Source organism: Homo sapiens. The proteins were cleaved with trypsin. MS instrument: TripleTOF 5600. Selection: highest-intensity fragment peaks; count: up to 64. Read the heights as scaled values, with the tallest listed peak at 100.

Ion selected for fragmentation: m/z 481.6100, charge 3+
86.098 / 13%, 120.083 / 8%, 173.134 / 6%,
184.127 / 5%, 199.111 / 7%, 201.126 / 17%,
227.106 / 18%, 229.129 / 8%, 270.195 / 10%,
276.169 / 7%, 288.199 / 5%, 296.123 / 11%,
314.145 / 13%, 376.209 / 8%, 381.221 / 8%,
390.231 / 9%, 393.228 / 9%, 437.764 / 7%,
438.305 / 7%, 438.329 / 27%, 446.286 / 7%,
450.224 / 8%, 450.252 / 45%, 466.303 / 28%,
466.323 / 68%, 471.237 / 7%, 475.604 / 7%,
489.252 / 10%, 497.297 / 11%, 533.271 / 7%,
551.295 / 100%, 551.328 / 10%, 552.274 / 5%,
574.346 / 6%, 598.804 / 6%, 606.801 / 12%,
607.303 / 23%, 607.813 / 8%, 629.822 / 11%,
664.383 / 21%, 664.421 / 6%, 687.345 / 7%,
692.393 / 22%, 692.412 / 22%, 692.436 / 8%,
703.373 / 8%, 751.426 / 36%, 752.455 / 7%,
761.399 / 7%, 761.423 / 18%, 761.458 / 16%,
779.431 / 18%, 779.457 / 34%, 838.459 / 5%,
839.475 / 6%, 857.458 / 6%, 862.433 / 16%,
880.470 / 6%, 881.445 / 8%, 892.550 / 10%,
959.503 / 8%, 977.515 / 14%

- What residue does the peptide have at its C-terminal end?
  Arginine, i.e. R.

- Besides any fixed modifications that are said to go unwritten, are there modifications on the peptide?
  None.

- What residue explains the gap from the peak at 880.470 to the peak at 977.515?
  The separation is 97.045, consistent with proline (P) at residue mass 97.053.

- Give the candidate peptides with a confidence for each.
  RLPVPESITGFAR - very strong, 99%

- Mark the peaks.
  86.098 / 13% immonium L/I, 120.083 / 8% immonium F, 173.134 / 6% ?,
184.127 / 5% b3++, 199.111 / 7% internal-PE-CO, 201.126 / 17% internal-SI,
227.106 / 18% internal-PE, 229.129 / 8% y2-NH3, 270.195 / 10% b2,
276.169 / 7% ?, 288.199 / 5% ?, 296.123 / 11% ?,
314.145 / 13% ?, 376.209 / 8% y7++, 381.221 / 8% b7-H2O++,
390.231 / 9% b7++, 393.228 / 9% y3, 437.764 / 7% b8-H2O++,
438.305 / 7% ?, 438.329 / 27% ?, 446.286 / 7% ?,
450.224 / 8% ?, 450.252 / 45% y4, 466.303 / 28% ?,
466.323 / 68% b4, 471.237 / 7% ?, 475.604 / 7% precursor-H2O+++,
489.252 / 10% y9++, 497.297 / 11% b9++, 533.271 / 7% ?,
551.295 / 100% y5, 551.328 / 10% ?, 552.274 / 5% ?,
574.346 / 6% ?, 598.804 / 6% ?, 606.801 / 12% ?,
607.303 / 23% ?, 607.813 / 8% ?, 629.822 / 11% ?,
664.383 / 21% y6, 664.421 / 6% a6, 687.345 / 7% ?,
692.393 / 22% ?, 692.412 / 22% b6, 692.436 / 8% ?,
703.373 / 8% ?, 751.426 / 36% y7, 752.455 / 7% ?,
761.399 / 7% ?, 761.423 / 18% b7-H2O, 761.458 / 16% ?,
779.431 / 18% b7, 779.457 / 34% ?, 838.459 / 5% ?,
839.475 / 6% ?, 857.458 / 6% ?, 862.433 / 16% y8-H2O,
880.470 / 6% y8, 881.445 / 8% ?, 892.550 / 10% b8,
959.503 / 8% y9-H2O, 977.515 / 14% y9

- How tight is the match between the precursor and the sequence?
  Theoretical m/z = 481.6087, thus error = +2.8 ppm.

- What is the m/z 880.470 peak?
  The m/z 880.470 peak is y8, meaning the last 8 residues (ESITGFAR), charge 1+.

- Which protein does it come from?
  CDGSH iron-sulfur domain-containing protein 2 (CISD2, Q8N5K1), residues 20 to 32.